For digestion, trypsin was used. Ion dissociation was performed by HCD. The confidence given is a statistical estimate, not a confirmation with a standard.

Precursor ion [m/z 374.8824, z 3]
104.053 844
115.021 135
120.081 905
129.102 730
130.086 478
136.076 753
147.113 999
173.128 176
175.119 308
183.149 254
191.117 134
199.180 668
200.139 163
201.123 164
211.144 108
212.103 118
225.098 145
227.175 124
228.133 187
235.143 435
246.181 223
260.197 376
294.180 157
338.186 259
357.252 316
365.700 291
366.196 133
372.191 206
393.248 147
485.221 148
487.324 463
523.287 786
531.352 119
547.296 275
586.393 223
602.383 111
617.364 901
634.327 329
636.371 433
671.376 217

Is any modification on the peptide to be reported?
No modification to report.

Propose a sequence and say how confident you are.
SHLPMTVPIK [98%]

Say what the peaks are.
y1 = 147.113, y2 = 260.197, y3 = 357.252, b2 = 225.098, b3 = 338.186, y1-H2O = 129.102, y1-NH3 = 130.086, y6-NH3 = 671.376, M immonium = 104.053

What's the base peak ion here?
m/z 147.113 represents y1, namely the last residue (K), charge 1+.